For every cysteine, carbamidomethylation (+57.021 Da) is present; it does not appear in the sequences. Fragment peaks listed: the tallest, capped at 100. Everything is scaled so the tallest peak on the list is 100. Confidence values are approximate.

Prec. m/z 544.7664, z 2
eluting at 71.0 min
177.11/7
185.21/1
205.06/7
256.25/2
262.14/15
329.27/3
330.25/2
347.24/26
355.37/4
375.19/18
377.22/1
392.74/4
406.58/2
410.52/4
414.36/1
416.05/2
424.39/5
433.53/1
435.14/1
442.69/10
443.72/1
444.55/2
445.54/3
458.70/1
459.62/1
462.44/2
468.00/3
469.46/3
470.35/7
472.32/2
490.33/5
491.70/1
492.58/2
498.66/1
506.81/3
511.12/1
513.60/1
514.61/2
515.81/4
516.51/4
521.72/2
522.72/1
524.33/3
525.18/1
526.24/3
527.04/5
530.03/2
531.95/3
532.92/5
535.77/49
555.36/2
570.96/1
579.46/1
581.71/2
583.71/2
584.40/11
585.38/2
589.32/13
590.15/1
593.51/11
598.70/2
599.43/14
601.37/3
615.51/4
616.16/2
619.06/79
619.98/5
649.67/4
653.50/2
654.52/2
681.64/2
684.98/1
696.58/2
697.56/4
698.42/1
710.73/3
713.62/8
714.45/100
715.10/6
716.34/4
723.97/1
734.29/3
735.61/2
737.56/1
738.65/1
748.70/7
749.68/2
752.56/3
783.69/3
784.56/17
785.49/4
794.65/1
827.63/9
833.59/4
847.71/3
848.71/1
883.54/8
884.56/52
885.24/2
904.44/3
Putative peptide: GFGIDEDVAR(+10.01) (high)
Mods: a heavy SILAC label on R10 | Chemical formula: C40[13C]6H71N9[15N]4O17 | Precursor mass error: +0.8 ppm | Intensity explained: 64% | Cleavages seen: 8 of 9 | Source protein: Aerobic glycerol-3-phosphate dehydrogenase (glpD, Q99UH2) | Protein positions: 436-445
Peak assignments: 177.11 -> a2+, 205.06 -> b2+, 256.25 -> y2+, 262.14 -> b3+, 347.24 -> a4+, 355.37 -> y3+, 375.19 -> b4+, 442.69 -> y8++, 470.35 -> y4+, 472.32 -> b5-H2O+, 490.33 -> b5+, 535.77 -> prec-H2O++, 599.43 -> y5+, 601.37 -> b6-H2O+, 619.06 -> b6+, 619.98 -> b6+ M+1, 714.45 -> y6+, 734.29 -> b7+, 827.63 -> y7+, 833.59 -> b8+, 884.56 -> y8+, 904.44 -> b9+

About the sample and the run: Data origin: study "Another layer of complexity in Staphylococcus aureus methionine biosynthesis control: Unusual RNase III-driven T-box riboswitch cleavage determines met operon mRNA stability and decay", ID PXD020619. The sample comes from Staphylococcus aureus subsp. aureus str. Newman. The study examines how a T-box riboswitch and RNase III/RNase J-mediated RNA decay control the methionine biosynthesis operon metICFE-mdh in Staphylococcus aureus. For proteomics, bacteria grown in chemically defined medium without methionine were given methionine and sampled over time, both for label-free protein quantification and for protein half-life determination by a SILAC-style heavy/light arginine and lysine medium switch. Proteolysis was carried out with trypsin. Method used for fragmentation: CID. MS2 resolution: low (0.5 m/z tolerance).